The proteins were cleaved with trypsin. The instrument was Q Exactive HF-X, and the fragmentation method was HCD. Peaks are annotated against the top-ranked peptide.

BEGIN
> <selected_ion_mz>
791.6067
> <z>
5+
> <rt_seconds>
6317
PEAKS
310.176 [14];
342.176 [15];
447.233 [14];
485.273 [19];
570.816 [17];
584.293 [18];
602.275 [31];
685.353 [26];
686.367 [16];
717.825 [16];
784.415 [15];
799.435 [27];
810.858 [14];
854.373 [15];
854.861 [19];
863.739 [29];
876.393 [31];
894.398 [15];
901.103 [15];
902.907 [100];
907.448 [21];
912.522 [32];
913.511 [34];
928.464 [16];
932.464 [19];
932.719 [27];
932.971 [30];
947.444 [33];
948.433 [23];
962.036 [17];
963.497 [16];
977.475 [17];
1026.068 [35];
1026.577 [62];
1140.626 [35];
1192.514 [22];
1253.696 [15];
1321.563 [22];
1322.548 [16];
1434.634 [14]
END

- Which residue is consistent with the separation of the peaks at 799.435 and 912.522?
  The distance between the peaks is 113.087, which fits the residue mass of leucine or isoleucine (L/I), 113.084.

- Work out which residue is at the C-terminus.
  Lysine, K.

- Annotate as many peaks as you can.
  y2 (310.176); y3 (447.233); y4 (584.293); y6 (876.393); y7 (947.444); y9 (1192.514); y10 (1321.563); y11 (1434.634); y11^2+ (717.825); y12^2+ (810.858); y13^2+ (854.373); y14^2+ (902.907); y14^3+ (602.275); y22^3+ (901.103); b3 (342.176); b7 (799.435); b8 (912.522); b10 (1140.626); b10^2+ (570.816); b11 (1253.696); b18^2+ (1026.068); y14-NH3^2+ (894.398); int(KQEV) (485.273); b18^2+ iso1 (1026.577)

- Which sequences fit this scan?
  {"NINITKDLLDLLVEAKQEVPSWLENMAYEHHYK": "secure, 99%"}

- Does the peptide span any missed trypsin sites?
  2 found, after K6 and K16.